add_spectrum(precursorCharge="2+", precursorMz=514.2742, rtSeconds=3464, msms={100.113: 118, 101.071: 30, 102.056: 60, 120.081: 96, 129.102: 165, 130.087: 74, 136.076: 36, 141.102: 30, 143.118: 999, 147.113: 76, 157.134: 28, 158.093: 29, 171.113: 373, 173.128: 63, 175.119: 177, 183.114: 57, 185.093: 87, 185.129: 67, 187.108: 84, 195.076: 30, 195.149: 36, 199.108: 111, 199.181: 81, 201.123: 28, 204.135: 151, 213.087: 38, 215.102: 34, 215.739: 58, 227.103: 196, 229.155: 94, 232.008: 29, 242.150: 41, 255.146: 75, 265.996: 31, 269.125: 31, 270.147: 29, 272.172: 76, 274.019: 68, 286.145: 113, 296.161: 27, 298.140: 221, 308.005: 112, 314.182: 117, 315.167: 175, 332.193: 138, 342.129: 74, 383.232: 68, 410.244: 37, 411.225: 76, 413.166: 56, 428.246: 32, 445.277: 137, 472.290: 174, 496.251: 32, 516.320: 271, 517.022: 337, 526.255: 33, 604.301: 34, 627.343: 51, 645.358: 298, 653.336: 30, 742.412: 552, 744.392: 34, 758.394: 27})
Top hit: GLDPEALQGK, 99%
Monoisotopic mass: 1026.5346 Da
Error: -0.7 ppm
Matched intensity: 67%
Precursor neutral mass: 1026.534 Da
Stretches of unproven order: G1-L2
Fragment matches: 101.071: imm Q, 102.056: imm E, 129.102: y1-H2O, 130.087: y1-NH3, 143.118: a2, 147.113: y1, 157.134: AL-CO internal, 171.113: b2, 185.093: DP-CO internal, 185.129: AL internal, 187.108: y2-NH3, 199.108: PE-CO internal, 204.135: y2, 213.087: DP internal, 227.103: PE internal, 242.150: LQ internal, 298.140: PEA internal, 314.182: y3-H2O, 315.167: y3-NH3, 332.193: y3, 342.129: DPE internal, 411.225: PEAL internal, 413.166: DPEA internal, 428.246: y4-NH3, 445.277: y4, 516.320: y5, 627.343: y6-H2O, 645.358: y6, 742.412: y7

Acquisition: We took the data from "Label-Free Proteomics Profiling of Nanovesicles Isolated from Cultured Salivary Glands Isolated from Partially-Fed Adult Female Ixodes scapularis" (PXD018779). Sample source (organism): Ixodes scapularis. Conditions of this sample: material: salivary gland extracellular vesicles; time: partially fed adult female, 24 hours ex vivo culture; medium: L15C300 vesicle-free medium; extract: sucrose gradient vesicle fraction. Protease for the digest: trypsin. The mass spectrometer was Q Exactive HF.